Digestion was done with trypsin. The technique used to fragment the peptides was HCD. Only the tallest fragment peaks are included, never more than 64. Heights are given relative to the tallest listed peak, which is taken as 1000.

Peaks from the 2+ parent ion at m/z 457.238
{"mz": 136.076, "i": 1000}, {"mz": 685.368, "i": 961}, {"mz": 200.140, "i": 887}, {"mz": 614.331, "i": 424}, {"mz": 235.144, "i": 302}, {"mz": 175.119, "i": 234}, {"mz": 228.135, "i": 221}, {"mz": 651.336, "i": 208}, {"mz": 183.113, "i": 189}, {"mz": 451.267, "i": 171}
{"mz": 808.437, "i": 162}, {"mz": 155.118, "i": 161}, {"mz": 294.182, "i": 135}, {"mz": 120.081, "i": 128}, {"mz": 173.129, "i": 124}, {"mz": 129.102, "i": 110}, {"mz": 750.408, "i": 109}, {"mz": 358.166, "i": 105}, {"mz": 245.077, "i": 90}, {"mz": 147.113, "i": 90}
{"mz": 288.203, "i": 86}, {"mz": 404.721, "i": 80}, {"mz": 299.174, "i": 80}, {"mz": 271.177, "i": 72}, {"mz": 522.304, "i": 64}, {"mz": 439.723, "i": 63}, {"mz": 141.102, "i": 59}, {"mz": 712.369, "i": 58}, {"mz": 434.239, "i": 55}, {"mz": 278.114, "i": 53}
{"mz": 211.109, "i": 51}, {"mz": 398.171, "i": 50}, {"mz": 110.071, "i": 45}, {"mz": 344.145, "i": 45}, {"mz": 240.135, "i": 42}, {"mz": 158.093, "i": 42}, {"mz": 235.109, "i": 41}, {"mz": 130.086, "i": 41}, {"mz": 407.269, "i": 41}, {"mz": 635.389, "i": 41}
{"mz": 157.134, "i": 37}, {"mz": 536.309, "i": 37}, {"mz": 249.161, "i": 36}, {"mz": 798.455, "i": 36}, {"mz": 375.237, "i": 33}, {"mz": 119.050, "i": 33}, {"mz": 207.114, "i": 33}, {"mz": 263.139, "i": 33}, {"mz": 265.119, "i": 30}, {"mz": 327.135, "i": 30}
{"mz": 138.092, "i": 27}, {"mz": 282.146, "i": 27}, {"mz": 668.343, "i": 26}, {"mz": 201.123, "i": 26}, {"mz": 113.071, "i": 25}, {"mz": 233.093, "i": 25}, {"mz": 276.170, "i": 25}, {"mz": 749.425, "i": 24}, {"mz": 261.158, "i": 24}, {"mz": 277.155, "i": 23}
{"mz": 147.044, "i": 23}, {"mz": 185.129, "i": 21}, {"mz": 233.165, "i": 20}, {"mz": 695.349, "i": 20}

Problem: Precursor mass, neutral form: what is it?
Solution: The expression (m/z − 1.00728) × 2 evaluates to 912.461 Da.

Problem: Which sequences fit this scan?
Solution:
1. YVDELFK 0.99

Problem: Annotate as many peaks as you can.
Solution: 120.08 imm(F); 129.10 y1-H2O+; 130.09 y1-NH3+; 136.08 imm(Y); 147.11 y1+; 235.14 a2+; 263.14 b2+; 276.17 y2-H2O+; 277.16 y2-NH3+; 294.18 y2+; 344.15 int. VDE; 407.27 y3+; 536.31 y4+; 651.34 y5+; 750.41 y6+

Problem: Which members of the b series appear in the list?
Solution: b2.